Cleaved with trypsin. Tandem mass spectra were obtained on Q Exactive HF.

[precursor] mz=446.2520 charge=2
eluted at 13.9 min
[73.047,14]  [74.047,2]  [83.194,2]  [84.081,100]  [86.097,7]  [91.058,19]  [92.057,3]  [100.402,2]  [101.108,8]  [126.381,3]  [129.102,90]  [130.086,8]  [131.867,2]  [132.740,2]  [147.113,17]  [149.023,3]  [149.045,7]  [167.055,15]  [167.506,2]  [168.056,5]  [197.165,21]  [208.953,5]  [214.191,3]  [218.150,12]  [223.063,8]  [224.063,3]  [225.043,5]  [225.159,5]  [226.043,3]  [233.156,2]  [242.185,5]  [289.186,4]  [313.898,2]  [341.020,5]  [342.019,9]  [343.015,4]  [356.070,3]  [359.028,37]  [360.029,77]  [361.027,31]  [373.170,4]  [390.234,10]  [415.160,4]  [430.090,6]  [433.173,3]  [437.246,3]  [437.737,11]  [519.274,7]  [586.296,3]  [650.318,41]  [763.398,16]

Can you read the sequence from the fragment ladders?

Taking the precursor at m/z 446.2520 with its charge of 2+, we get a neutral mass of 890.489 Da.

The y ions, taken from the C-terminus, build up from water plus a proton (19.018):
y1 147.113: +128.095 = K
y2 218.150: +71.037 = A
y3 289.186: +71.036 = A
y4 390.234: +101.048 = T
y5 519.274: +129.040 = E
y6 650.318: +131.044 = M
y7 763.398: +113.080 = L/I
From the last y ion to the whole peptide (MH+): 128.10 = K

Peptide: KIMETAAK | calculated mass: 890.490 Da. The mass differences alone cannot distinguish L from I.

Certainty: 0.99
Annotated peaks: 84.081 (imm(K-NH3)); 86.097 (imm(L/I)); 101.108 (a1+); 129.102 (y1-H2O+); 130.086 (y1-NH3+); 147.113 (y1+); 214.191 (a2+); 218.150 (y2+); 225.159 (b2-NH3+); 242.185 (b2+); 289.186 (y3+); 373.170 (internal ETAA); 390.234 (y4+); 433.173 (internal META); 437.246 (precursor-H2O++); 437.737 (precursor-NH3++); 519.274 (y5+); 586.296 (b5-NH3+); 650.318 (y6+); 763.398 (y7+)